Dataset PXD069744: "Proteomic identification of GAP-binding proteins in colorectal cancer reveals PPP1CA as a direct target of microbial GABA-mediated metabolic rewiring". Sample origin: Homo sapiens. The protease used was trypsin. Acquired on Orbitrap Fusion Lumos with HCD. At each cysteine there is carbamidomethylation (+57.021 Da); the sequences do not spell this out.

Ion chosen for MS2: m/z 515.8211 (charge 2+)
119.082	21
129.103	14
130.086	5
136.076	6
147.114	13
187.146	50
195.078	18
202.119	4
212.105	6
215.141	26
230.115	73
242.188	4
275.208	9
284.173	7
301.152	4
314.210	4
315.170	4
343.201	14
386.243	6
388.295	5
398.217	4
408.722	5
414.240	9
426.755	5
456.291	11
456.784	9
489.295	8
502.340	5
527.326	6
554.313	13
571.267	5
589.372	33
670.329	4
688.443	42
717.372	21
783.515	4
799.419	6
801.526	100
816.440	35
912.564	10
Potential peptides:
1. TQLVSNLKK - 99%
Modifications: none
Elemental formula: C45H83N13O14
Mass error: +9.1 ppm
Explained intensity: 60%
Cleavages seen: 7 of 8
Protein match: Aspartate aminotransferase, mitochondrial (GOT2, P00505)
Residues: 356-364
Species: Homo sapiens
Neutral mass: 1029.628 Da
Ions assigned: y1 147.114, y2 275.208, y3 388.295, y4 502.340, y5 589.372, y6 688.443, y7 801.526, b2 230.115, b3 343.201, y1-H2O 129.103, y1-NH3 130.086, y7-H2O 783.515, y8-NH3 912.564, y8-H2O^2 456.291, y8-NH3^2 456.784, b2-H2O 212.105, a2 202.119, internal LK 242.188, internal VSN 301.152, internal SNL 315.170, internal LVSN 414.240